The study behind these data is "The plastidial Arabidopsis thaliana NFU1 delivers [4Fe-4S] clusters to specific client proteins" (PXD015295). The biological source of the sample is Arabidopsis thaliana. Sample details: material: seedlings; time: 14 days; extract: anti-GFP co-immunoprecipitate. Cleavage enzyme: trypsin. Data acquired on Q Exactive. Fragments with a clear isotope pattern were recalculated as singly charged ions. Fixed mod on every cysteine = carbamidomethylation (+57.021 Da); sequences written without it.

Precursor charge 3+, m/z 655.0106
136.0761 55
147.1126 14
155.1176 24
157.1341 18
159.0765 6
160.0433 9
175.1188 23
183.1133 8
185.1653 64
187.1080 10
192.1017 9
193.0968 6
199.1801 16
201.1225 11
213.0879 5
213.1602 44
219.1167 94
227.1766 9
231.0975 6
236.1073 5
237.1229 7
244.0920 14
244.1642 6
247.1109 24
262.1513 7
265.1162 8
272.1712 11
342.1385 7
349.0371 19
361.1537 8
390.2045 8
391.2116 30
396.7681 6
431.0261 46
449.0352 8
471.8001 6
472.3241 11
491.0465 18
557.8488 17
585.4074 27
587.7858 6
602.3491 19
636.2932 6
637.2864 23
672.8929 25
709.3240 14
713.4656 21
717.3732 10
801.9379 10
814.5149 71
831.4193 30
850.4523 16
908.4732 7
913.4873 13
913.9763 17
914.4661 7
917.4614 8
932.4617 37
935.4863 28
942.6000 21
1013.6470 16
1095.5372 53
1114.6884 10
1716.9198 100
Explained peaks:
- 175.1188: y1
- 472.3241: y4
- 585.4074: y5
- 713.4656: y6
- 814.5149: y7
- 942.6000: y8
- 1013.6470: y9
- 1114.6884: y10
- 557.8488: y10 2+
- 672.8929: y12 2+
- 801.9379: y14 2+
- 1716.9198: y15
- 247.1109: b2
- 361.1537: b3
- 850.4523: y15-NH3 2+
- 183.1133: b2-CH4SO
- 219.1167: a2
First choice: M(ox)VNEETETAKTQIILAR - very strong, 99%
Formula: C82H143N23O30S | Calculated mass: 1962.0092 Da | Precursor error: +0.4 ppm | Share of listed intensity explained: 39% | Backbone bonds with an ion: 11 of 16 | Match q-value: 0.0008 | Observed mass: 1962.010 Da | Stretches of unproven order: M1-V2, T6-E7, I14-A16